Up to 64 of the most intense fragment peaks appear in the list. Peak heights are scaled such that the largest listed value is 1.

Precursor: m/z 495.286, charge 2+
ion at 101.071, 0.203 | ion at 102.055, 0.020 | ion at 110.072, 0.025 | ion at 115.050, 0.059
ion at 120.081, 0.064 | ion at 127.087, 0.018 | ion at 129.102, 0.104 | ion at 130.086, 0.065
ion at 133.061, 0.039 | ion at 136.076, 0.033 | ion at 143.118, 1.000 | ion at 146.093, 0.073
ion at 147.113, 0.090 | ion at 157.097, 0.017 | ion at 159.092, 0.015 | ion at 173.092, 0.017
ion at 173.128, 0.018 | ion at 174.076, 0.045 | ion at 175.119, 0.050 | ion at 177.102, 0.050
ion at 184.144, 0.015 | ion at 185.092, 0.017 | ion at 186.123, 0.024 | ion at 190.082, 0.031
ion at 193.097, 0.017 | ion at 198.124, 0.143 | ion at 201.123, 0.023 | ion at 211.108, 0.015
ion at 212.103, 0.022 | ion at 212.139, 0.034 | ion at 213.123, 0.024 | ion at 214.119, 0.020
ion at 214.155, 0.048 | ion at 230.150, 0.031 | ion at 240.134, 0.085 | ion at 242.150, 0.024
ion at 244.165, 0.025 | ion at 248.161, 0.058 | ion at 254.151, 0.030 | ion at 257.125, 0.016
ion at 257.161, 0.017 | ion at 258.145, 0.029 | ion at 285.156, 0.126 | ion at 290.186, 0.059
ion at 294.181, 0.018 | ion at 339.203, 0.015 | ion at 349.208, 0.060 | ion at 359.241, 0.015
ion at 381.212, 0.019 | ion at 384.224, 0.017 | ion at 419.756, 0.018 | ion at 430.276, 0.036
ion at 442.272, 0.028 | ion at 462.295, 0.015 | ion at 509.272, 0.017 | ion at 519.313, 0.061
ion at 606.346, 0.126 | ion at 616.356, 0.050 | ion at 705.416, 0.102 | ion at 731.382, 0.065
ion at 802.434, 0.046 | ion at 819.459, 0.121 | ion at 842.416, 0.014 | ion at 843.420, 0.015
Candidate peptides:
1) [+57.0215]-INVSGLTTK: 85%
2) none of these: 15%
Mods: carbamidomethylation on the N-terminus
Formula: C42H76N12O15
Monoisotopic mass: 988.5553 Da
Share of listed intensity explained: 58%
Bond coverage: 8 of 8
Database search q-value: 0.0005
Protein: Aspartate aminotransferase, cytoplasmic (GOT1, P17174)
Order not fixed by the main ion series: none
Ion assignments: 143.12 = a(1); 285.16 = b(2); 606.35 = y(6); 819.46 = y(8); 129.10 = y(1)-H2O; 705.42 = y(7); 147.11 = y(1); 240.13 = int SGL-H2O; 130.09 = y(1)-NH3; 519.31 = y(5); 349.21 = y(3); 248.16 = y(2); 802.43 = y(8)-NH3; 230.15 = y(2)-H2O; 258.15 = int SGL; 186.12 = int NV-CO; 214.12 = int NV; 257.16 = a(2); 384.22 = b(3); 462.30 = y(4)

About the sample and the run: The origin of the sample is Homo sapiens. The sample: material: skin stratum corneum (tape strip); clinical group: actinic keratosis lesion. The digestion used trypsin. Instrument: Q Exactive; fragmentation: HCD.